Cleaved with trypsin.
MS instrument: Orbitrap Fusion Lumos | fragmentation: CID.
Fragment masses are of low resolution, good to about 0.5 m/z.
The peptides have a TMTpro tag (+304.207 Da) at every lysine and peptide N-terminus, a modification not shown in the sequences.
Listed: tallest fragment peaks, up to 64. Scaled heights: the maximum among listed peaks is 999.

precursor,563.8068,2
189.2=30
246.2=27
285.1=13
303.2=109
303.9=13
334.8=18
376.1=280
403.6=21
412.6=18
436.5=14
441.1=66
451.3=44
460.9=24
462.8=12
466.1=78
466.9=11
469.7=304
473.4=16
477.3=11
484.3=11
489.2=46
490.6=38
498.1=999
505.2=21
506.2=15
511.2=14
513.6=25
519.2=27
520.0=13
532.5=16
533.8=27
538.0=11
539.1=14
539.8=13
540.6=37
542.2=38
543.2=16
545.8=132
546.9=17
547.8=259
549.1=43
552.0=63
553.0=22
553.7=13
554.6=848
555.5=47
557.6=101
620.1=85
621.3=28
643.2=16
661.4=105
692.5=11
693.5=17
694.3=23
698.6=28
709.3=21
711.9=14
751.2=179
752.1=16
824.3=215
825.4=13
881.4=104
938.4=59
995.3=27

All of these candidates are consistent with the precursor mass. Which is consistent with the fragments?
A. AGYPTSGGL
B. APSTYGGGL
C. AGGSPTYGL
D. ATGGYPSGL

B
b and y ions that find a matching peak: 9 for A, 12 for B, 7 for C and 6 for D.

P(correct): 0.99
Peak identities: 303.2 [y(4)]; 466.1 [y(5)]; 751.2 [y(8)]; 376.1 [b(1)]; 661.4 [b(4)]; 824.3 [b(5)]; 881.4 [b(6)]; 938.4 [b(7)]; 995.3 [b(8)]; 549.1 [y(6)-H2O]; 542.2 [b(3)-H2O]; 554.6 [parent-H2O(2+)]; 466.9 [y(5)+i]; 543.2 [b(3)-H2O+i]; 752.1 [y(8)+i]; 825.4 [b(5)+i]